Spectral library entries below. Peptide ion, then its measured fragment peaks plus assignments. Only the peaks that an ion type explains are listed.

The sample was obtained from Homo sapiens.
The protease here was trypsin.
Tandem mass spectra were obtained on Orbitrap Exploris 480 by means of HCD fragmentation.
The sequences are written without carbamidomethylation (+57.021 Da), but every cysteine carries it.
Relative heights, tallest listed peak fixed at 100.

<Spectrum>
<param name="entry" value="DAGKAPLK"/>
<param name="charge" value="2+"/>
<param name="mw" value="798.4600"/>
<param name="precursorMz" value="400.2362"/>
<mzs>129.102 130.086 147.113 159.076 187.071 307.206 342.723 357.250 372.190 425.211 428.287 443.227 540.280 556.380 613.404 653.362</mzs>
<intensities>90 49 63 100 27 23 28 37 9 12 32 20 7 7 59 11</intensities>
<ann>"y1-H2O" "y1-NH3" "y1" "a2" "b2" "y6²⁺" "y7²⁺" "y3" "b4" "b5-H2O" "y4" "b5" "b6" "y5" "y6" "b7"</ann>
</Spectrum>
Reliability: confident